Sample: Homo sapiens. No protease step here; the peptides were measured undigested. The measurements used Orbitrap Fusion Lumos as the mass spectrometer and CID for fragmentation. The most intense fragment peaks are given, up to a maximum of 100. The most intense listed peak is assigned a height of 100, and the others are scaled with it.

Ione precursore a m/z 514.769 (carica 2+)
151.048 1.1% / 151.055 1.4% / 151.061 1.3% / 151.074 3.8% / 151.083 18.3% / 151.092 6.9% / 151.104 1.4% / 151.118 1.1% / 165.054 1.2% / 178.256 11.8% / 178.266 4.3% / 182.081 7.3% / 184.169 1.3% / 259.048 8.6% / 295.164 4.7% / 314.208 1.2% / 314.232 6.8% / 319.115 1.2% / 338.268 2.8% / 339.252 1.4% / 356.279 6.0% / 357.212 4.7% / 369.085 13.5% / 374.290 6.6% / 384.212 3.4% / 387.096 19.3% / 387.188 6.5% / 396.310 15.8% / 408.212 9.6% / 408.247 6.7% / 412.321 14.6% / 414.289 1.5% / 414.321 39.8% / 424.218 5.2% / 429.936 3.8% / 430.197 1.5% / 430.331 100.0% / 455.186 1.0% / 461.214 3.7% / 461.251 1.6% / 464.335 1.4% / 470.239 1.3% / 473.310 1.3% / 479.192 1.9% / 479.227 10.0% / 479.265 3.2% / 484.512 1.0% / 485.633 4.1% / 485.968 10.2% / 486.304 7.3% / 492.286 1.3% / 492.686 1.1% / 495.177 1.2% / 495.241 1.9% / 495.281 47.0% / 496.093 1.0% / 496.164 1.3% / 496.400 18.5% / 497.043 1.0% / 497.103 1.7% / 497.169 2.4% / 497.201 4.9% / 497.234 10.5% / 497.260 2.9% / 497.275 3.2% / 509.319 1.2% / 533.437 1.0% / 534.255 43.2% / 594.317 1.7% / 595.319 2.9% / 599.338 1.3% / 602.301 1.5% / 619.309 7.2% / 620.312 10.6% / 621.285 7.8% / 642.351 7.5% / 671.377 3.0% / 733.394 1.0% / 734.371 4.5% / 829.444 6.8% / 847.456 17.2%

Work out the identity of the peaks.
y1: 182.081
y2: 295.164
int(SLL): 314.208
b4: 387.188
y3: 408.247
y4: 495.281
b5: 534.255
b6: 621.285
y5: 642.351
b7: 734.371
b8-18: 829.444
b8: 847.456

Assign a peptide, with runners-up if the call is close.
GTLDFSLLY
Est. probability: 99%
Also possible: -

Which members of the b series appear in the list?
b4, b5, b6, b7 and b8.

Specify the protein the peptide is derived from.
Double C2-like domain-containing protein beta (DOC2B, Q14184), residues 128 to 136.